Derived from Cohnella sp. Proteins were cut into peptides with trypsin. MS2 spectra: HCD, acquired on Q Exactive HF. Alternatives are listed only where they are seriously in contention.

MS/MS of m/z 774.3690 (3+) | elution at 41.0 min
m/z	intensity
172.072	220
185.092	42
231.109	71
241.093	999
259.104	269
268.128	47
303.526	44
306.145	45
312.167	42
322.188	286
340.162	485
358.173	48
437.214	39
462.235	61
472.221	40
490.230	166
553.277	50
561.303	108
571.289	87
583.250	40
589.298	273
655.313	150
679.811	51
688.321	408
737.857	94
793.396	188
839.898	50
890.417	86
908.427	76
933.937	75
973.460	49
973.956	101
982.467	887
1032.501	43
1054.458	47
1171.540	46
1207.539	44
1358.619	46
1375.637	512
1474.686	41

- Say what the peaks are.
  [(322.188, "y2 +FR"), (437.214, "y3 +D"), (793.396, "y7"), (908.427, "y8 +D"), (1207.539, "y11 +GNQ"), (1375.637, "y13 +PA"), (688.321, "y13++"), (737.857, "y14++ +V"), (839.898, "y16++ +GF"), (890.417, "y17++ +T"), (933.937, "y18++ +S"), (982.467, "y19++ +P"), (172.072, "b2 +NG"), (259.104, "b3 +S"), (358.173, "b4 +V"), (1358.619, "y13-NH3"), (679.811, "y13-NH3++"), (973.460, "y19-H2O++"), (973.956, "y19-NH3++"), (241.093, "b3-H2O"), (340.162, "b4-H2O"), (231.109, "a3"), (185.092, "int PS"), (306.145, "int TGF"), (490.230, "int PSTGF"), (583.250, "int PAGNQD"), (589.298, "int PSTGFV")]

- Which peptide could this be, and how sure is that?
  NGSVPSTGFVPAGNQDGNGKDFR, probability 99%